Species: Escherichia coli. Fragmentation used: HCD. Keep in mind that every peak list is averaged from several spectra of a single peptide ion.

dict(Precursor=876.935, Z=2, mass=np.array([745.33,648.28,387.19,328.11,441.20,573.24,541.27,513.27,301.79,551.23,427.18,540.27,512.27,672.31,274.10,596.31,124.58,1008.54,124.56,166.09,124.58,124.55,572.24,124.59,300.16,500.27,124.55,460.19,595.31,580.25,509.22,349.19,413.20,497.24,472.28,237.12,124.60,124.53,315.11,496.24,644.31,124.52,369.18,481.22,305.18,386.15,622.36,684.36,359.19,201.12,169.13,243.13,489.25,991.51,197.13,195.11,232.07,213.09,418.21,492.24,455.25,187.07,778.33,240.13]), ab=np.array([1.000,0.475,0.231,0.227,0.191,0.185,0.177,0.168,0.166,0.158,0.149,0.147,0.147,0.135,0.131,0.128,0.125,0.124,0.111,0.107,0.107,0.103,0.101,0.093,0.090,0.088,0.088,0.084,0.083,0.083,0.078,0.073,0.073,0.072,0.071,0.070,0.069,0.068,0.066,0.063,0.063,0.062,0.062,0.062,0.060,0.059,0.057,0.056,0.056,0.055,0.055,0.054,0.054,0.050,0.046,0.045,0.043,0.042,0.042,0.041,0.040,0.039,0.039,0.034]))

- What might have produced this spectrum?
  1) LSGELPSPLNPPPGC[Carbamidomethyl]AF [almost certain, 99%]

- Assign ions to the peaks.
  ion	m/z
y1	166.09
b2	201.12
y2	237.12
b3-H2O	240.13
int. SGE	274.10
int. GEL	300.16
int. PGC[Carbamidomethyl]	315.11
int. PPPG	349.19
a4	359.19
b4-H2O	369.18
int. PGC[Carbamidomethyl]A	386.15
b4	387.19
a5	472.28
b5	500.27
int. PPPGC[Carbamidomethyl]	509.22
y5	551.23
int. PPPGC[Carbamidomethyl]A	580.25
y6	648.28
b7	684.36
y7	745.33
b10-NH3	991.51
b10	1008.54

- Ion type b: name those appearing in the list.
  b2, b4, b5, b7 and b10.

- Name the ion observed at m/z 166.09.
  The signal at m/z 166.09 corresponds to y1, namely the last residue (F), charge 1+.

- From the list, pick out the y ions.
  y1, y2, y5, y6 and y7.

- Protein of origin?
  Dipeptide transport ATP-binding protein DppF (dppF, P37313), residues 279 to 295.